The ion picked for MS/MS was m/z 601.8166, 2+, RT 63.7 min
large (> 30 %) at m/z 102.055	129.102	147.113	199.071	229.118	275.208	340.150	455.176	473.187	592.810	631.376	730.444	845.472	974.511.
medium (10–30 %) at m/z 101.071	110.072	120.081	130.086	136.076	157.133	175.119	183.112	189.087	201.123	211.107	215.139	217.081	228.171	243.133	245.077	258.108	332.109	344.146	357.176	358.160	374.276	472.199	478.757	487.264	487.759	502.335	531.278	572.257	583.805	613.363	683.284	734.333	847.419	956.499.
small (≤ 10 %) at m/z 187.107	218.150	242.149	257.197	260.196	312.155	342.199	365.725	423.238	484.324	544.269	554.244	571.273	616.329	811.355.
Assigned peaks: [(147.11, "y1"), (275.21, "y2"), (374.28, "y3"), (502.34, "y4"), (631.38, "y5"), (730.44, "y6"), (365.73, "y6++"), (845.47, "y7"), (423.24, "y7++"), (974.51, "y8"), (487.76, "y8++"), (531.28, "y9++"), (229.12, "b2"), (358.16, "b3"), (473.19, "b4"), (572.26, "b5"), (129.10, "y1-H2O"), (130.09, "y1-NH3"), (257.20, "y2-H2O"), (484.32, "y4-H2O"), (613.36, "y5-H2O"), (956.50, "y8-H2O"), (478.76, "y8-H2O++"), (211.11, "b2-H2O"), (340.15, "b3-H2O"), (455.18, "b4-H2O"), (554.24, "b5-H2O"), (683.28, "b6-H2O"), (811.36, "b7-H2O"), (201.12, "a2"), (592.81, "precursor-H2O++"), (189.09, "int SE-CO"), (199.07, "int SE-H2O"), (217.08, "int SE"), (228.17, "int VK"), (245.08, "int ED"), (258.11, "int EQ"), (332.11, "int SED"), (344.15, "int EDV"), (357.18, "int VEQ"), (101.07, "Imm-Q"), (102.06, "Imm-E")]
Top candidate: [+27.9949]-LSEDVEQVKK (probable)
PTMs: formylation on the N-terminus
Elemental formula: C51H87N13O20
Bonds covered: 9 of 9
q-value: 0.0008
Species: Mus musculus
Neutral mass: 1201.619 Da

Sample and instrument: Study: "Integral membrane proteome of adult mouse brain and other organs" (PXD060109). The biological material was derived from Mus musculus. Recorded for this sample: genotype: wild type; material: forebrain; extract: integral membrane fraction (carbonate-extracted); time: adult. The proteins were cleaved with trypsin.